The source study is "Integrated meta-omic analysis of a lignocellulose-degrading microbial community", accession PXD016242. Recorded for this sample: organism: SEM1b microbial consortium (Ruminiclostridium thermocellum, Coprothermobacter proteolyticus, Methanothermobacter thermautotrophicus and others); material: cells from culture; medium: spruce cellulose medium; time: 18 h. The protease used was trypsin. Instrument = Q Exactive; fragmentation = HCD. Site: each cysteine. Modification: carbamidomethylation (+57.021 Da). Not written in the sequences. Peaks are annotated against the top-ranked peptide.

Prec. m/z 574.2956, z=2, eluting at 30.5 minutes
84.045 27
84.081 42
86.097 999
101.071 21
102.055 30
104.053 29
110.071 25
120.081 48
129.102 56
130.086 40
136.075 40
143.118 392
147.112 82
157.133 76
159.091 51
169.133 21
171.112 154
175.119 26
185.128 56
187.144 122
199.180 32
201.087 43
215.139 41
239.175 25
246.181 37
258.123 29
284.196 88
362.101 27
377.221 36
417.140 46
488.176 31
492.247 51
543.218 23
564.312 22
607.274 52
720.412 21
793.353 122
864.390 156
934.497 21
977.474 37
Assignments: 147.11 [y1], 246.18 [y2], 377.22 [y3], 492.25 [y4], 607.27 [y5], 793.35 [y6], 864.39 [y7], 977.47 [y8], 171.11 [b2], 284.20 [b3], 129.10 [y1-H2O], 130.09 [y1-NH3], 143.12 [a2], 157.13 [internal IA-CO], 185.13 [internal IA], 258.12 [internal AW], 362.10 [internal DDM], 417.14 [internal WDD], 488.18 [internal AWDD], 84.08 [imm(K-NH3)], 86.10 [imm(L/I)], 104.05 [imm(M)], 159.09 [imm(W)]
Hits:
* GIIAWDDMVK	0.99
Modifications: none
Molecular formula: C52H82N12O15S
Share of listed intensity explained: 82%
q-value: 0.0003
Protein: Glutamate--tRNA ligase (gltX, B5Y7R0)
Protein positions: 160-169
Taxon: Coprothermobacter proteolyticus
Neutral mass: 1146.577 Da
Residues the ladder does not order: G1-I2